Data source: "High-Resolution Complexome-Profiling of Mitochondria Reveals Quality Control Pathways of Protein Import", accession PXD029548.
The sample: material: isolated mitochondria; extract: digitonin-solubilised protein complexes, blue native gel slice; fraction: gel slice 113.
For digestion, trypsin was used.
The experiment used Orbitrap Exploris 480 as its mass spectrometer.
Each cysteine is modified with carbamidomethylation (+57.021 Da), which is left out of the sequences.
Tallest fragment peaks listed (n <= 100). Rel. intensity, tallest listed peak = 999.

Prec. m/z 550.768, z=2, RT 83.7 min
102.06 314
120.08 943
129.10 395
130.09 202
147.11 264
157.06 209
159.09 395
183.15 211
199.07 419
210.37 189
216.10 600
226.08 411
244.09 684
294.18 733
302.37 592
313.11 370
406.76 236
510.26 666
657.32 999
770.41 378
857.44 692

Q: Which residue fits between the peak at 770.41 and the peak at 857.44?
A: They sit 87.03 apart, and that matches serine (S) (residue mass 87.03).

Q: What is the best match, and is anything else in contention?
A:
* NESIFSEFK (prob. 0.99)

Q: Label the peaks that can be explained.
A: [(657.32, "y5"), (120.08, "imm. F"), (294.18, "y2"), (857.44, "y7"), (244.09, "b2"), (510.26, "y4"), (216.10, "a2"), (226.08, "b2-H2O"), (129.10, "y1-H2O"), (770.41, "y6"), (313.11, "b3-H2O"), (102.06, "imm. E"), (147.11, "y1"), (130.09, "y1-NH3")]